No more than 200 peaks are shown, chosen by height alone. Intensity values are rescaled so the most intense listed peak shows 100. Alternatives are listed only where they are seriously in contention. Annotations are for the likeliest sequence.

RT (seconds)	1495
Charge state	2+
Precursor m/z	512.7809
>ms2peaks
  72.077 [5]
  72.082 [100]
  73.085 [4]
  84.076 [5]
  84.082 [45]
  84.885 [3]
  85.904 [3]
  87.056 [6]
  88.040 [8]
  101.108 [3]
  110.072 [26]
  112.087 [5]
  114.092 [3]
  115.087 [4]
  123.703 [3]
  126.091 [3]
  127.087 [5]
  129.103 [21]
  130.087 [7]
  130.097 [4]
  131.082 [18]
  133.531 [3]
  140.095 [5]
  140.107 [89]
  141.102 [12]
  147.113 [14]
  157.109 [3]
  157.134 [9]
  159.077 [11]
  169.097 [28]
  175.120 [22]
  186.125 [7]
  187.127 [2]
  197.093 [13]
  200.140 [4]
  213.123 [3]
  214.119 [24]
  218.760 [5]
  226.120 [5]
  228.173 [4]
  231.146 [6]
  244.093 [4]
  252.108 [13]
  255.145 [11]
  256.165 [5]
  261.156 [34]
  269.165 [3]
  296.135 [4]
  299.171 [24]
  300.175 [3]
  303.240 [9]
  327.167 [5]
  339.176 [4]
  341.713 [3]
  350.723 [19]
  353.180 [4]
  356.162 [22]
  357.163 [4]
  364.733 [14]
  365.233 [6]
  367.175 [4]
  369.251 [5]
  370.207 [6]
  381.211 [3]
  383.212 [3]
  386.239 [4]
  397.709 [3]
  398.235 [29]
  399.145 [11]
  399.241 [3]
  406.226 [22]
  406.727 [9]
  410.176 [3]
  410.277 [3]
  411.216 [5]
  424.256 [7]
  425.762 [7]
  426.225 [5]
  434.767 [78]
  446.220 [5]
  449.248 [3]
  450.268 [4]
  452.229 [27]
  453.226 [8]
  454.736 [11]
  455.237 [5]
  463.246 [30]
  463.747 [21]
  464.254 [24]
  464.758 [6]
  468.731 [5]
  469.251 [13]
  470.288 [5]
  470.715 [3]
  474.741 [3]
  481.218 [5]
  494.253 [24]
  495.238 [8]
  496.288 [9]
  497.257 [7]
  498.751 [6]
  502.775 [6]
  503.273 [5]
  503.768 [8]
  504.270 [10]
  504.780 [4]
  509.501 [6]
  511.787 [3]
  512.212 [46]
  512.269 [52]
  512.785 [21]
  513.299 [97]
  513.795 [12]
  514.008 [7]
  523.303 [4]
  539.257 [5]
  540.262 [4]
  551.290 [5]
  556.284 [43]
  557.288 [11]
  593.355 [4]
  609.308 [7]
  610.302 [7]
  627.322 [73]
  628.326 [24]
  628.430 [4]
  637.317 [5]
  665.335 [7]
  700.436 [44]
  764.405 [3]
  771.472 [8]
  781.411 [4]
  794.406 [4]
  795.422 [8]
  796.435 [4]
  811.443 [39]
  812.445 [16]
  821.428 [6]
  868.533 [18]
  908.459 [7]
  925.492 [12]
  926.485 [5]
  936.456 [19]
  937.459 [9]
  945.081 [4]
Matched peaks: 147.11 y1 | 261.16 y2 | 469.25 y4 | 556.28 y5 | 627.32 y6 | 811.44 y7 | 406.23 y7^2 | 925.49 y8 | 463.25 y8^2 | 214.12 b2 | 764.41 b7 | 129.10 y1-18 | 130.09 y1-17 | 452.23 y4-17 | 539.26 y5-17 | 609.31 y6-18 | 397.71 y7-17^2 | 908.46 y8-17 | 454.74 y8-17^2 | 197.09 b2-17 | 381.21 b3-17 | 186.13 a2 | 504.27 precursor-17^2 | 512.79 precursor^2 | 131.08 AS-28 internal | 159.08 AS internal | 228.17 K[Propionyl]A-28 internal | 252.11 HN internal | 256.17 K[Propionyl]A internal | 296.14 SAH internal | 299.17 NK[Propionyl] internal | 367.18 ASAH internal | 370.21 NK[Propionyl]A internal | 410.18 SAHN internal | 72.08 imm V | 84.08 imm K-17 | 87.06 imm N | 101.11 imm K | 110.07 imm H | 73.09 imm V isotope | 300.18 NK[Propionyl] internal isotope | 406.73 y7^2 isotope | 455.24 y8-17^2 isotope | 463.75 y8^2 isotope | 557.29 y5 isotope | 628.33 y6 isotope | 812.45 y7 isotope
Best candidate: VNK[Propionyl]ASAHNK (0.90)
PTMs: propionylation on K3
Intensity explained: 43%
Bond coverage: 7 of 8
Organism: Homo sapiens
Residues whose order the peaks leave open: A6-H7

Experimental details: The sample analysed here came from Homo sapiens. Sample details: strain: U2OS; material: cells (histone gel bands from total extract). The proteins underwent trypsin digestion. Precursors were fragmented using HCD; instrument: Q Exactive HF.